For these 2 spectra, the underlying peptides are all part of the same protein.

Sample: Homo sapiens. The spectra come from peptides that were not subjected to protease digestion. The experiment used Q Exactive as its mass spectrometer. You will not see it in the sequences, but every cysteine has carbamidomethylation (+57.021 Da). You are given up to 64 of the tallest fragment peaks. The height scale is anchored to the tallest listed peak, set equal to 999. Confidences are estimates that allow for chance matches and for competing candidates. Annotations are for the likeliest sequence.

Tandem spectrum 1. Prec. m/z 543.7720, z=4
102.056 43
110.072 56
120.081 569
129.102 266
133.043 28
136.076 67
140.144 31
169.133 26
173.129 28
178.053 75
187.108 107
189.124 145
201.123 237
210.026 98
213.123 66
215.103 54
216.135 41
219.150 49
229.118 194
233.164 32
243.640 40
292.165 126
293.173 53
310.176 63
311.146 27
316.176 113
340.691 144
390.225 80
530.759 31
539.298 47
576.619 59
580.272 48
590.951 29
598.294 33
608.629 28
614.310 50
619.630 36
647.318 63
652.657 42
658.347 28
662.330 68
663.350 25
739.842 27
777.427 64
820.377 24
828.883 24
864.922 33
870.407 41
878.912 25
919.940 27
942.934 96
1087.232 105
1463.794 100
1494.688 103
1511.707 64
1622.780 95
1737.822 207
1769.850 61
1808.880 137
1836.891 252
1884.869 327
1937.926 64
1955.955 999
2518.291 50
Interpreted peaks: imm E = 102.056, imm F = 120.081, imm C(cam) = 133.043, imm Y = 136.076, y(2) = 189.124, a(2) = 201.123, b(2) = 229.118, b(9)²⁺ = 530.759, b(6) = 658.347, y(15)²⁺ = 864.922, b(13) = 1494.688, b(14) = 1622.780, b(15) = 1737.822, a(16) = 1808.880, b(16) = 1836.891
Candidate: VESKDVCKNYAEAKDVFLG
Estimated confidence: 99%

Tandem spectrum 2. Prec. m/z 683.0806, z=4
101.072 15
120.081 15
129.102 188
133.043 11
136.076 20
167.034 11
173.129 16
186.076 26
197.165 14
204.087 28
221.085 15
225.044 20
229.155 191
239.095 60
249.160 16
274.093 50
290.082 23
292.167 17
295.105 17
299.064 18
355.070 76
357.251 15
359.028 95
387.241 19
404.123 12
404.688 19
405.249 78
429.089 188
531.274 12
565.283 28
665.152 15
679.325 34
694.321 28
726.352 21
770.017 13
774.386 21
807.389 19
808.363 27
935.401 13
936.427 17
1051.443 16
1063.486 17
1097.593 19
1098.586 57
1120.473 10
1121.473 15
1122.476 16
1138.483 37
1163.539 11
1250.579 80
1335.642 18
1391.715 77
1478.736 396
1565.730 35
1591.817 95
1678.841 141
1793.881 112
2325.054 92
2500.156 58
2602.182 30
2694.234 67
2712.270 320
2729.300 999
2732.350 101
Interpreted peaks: imm Q = 101.072, imm C(cam) = 133.043, imm Y = 136.076, y(2) = 229.155, b(2) = 292.167, y(3) = 357.251, b(3)-H2O = 387.241, internal CEN = 404.123, b(6)²⁺ = 404.688, b(3) = 405.249, y(13)³⁺ = 531.274, b(4) = 565.283, y(17)³⁺ = 679.325, b(5) = 694.321, b(6) = 808.363, y(7) = 935.401, b(7) = 936.427, b(8) = 1051.443, y(8) = 1063.486, b(9)-H2O = 1120.473, b(9)-NH3 = 1121.473, b(9)-NH3 iso1 = 1122.476, b(9) = 1138.483, y(11) = 1391.715, y(12) = 1478.736, y(13) = 1591.817, y(14) = 1678.841, y(15) = 1793.881, y(19) = 2325.054, precursor = 2729.300
Candidate: KYICENQDSISSKLKECCEKPL
Estimated confidence: 99%

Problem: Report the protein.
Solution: Albumin (ALB, P02768).

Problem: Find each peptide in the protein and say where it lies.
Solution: KYICENQDSISSKLKECCEKPL (286-307), VESKDVCKNYAEAKDVFLG (334-352).

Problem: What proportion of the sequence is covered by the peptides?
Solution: Coverage: 41 of 609 residues, 7%.